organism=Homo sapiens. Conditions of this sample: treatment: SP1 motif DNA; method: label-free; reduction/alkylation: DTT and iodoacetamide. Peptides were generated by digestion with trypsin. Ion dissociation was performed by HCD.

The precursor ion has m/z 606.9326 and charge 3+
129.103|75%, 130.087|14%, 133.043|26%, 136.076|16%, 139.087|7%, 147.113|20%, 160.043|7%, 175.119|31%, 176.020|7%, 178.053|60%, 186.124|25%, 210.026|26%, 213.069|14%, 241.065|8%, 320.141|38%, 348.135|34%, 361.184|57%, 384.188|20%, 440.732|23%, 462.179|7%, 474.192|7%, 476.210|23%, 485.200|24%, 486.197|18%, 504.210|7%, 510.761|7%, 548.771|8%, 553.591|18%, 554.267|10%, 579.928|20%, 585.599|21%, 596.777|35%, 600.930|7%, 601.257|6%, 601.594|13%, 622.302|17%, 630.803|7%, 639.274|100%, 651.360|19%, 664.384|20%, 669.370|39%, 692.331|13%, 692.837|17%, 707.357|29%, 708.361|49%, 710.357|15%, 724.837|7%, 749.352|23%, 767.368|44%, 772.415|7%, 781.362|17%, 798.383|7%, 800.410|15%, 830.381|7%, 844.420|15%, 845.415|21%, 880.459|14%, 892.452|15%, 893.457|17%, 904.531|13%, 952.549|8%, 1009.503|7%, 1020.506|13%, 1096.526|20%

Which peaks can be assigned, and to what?
a1 133.043, Y immonium 136.076, y1 175.119, y5 2+ 320.141, y3 361.184, y6 2+ 384.188, y7 2+ 440.732, y4 476.210, y9 2+ 548.771, y14 3+ 553.591, parent-CH4SO 3+ 585.599, parent-H2O 3+ 600.930, parent-NH3 3+ 601.257, parent-NH3 3+ 13C 601.594, y10 2+ 622.302, y5 639.274, y6-H2O 749.352, y6 767.368, y13 2+ 781.362, y7 880.459, y8 1009.503, y9 1096.526

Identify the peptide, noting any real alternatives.
- C(cam)PNGM(ox)FSEIKYDGER, 99%